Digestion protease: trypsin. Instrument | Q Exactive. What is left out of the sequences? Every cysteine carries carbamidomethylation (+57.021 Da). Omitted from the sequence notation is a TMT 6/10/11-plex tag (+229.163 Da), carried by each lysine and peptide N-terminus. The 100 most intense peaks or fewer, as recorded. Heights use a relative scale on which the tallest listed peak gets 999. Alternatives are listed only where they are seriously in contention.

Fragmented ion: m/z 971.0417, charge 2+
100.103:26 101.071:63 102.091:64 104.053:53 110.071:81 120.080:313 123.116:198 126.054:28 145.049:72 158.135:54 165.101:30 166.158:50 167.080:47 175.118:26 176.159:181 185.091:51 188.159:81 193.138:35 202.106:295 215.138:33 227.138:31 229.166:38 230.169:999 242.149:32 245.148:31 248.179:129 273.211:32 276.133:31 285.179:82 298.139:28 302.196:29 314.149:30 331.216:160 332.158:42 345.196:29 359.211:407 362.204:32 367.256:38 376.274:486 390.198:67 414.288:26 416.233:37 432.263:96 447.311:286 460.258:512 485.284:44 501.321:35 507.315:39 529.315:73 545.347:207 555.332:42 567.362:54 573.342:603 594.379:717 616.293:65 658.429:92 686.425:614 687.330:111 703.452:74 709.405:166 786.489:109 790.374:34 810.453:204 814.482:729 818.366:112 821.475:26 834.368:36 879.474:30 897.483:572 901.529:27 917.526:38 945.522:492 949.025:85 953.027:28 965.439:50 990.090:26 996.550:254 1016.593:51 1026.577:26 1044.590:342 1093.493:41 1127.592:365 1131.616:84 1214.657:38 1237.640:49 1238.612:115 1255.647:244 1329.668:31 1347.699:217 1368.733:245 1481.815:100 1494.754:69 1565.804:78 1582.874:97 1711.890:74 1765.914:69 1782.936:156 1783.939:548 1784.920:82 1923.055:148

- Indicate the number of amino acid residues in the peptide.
  Its length is 13 residues.

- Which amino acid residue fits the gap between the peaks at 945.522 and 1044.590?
  The match is valine (V): gap 99.068, residue mass 99.068.

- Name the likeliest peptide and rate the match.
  {"ETLLQMVSTDFAK": "99%"}

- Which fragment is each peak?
  y1 +K at 376.274, y2 +A at 447.311, y3 +F at 594.379, y4 +D at 709.405, y5 +T at 810.453, y6 +S at 897.483, y7 +V at 996.550, y8 +M at 1127.592, y9 +Q at 1255.647, y10 +L at 1368.733, y11 +L at 1481.815, y12 +T at 1582.874, b1 +E at 359.211, b2 +T at 460.258, b3 +L at 573.342, b4 +L at 686.425, b5 +Q at 814.482, b6 +M at 945.522, b7 +V at 1044.590, b8 +S at 1131.616, b10 +TD at 1347.699, b11 +F at 1494.754, b12 +A at 1565.804, y6-H2O at 879.474, y9-H2O at 1237.640, y9-NH3 at 1238.612, b3-H2O at 555.332, b7-H2O at 1026.577, b9-H2O at 1214.657, a1 at 331.216, a2 at 432.263, a3 at 545.347, a4 at 658.429, a5 at 786.489, a6 at 917.526, a7 at 1016.593, int(TL) at 215.138, int(LQ) at 242.149, immonium Q at 101.071, immonium M at 104.053, immonium F at 120.080, intact tag at 230.169

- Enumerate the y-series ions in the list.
  y1, y2, y3, y4, y5, y6, y7, y8, y9, y10, y11 and y12.

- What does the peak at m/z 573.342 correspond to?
  The ion observed at m/z 573.342 is b3. It represents the first 3 residues (ETL), charge 1+.